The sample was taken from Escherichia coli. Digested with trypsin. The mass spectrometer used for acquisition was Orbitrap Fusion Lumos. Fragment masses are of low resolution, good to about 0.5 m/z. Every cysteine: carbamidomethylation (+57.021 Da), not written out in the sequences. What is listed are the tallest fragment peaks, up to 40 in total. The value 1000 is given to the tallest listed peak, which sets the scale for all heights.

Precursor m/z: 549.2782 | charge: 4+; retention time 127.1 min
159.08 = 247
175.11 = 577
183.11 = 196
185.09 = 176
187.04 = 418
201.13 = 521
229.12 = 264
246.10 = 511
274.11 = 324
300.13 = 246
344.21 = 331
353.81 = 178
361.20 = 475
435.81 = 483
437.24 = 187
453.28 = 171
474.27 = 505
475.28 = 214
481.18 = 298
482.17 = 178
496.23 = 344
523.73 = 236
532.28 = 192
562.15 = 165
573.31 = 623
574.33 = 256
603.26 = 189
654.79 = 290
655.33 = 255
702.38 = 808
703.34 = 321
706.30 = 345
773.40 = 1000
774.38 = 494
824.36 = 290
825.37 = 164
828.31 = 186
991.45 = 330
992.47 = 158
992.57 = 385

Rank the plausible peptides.
* AKSGHPGAPMGMADIAEVLWR, probability 99%

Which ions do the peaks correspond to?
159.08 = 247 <imm(W)>
175.11 = 577 <y1>
183.11 = 196 <b2-NH3>
185.09 = 176 <none>
187.04 = 418 <none>
201.13 = 521 <none>
229.12 = 264 <none>
246.10 = 511 <none>
274.11 = 324 <none>
300.13 = 246 <none>
344.21 = 331 <b4>
353.81 = 178 <b8^2+>
361.20 = 475 <y2>
435.81 = 483 <none>
437.24 = 187 <b14^3+>
453.28 = 171 <a5>
474.27 = 505 <y3>
475.28 = 214 <y3 iso1>
481.18 = 298 <b5>
482.17 = 178 <none>
496.23 = 344 <b11^2+>
523.73 = 236 <none>
532.28 = 192 <none>
562.15 = 165 <b12^2+>
573.31 = 623 <y4>
574.33 = 256 <y4 iso1>
603.26 = 189 <none>
654.79 = 290 <b14^2+>
655.33 = 255 <none>
702.38 = 808 <y5>
703.34 = 321 <y5 iso1>
706.30 = 345 <b8>
773.40 = 1000 <y6>
774.38 = 494 <y6 iso1>
824.36 = 290 <none>
825.37 = 164 <none>
828.31 = 186 <none>
991.45 = 330 <b11>
992.47 = 158 <b11 iso1>
992.57 = 385 <none>

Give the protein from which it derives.
Transketolase 1 (tktA, P27302), residues 22 to 42.

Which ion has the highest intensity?
Ion: y6. m/z: 773.40. Corresponds to the last 6 residues (AEVLWR), charge 1+.

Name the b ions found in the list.
b4, b5, b8, b11, b12 and b14.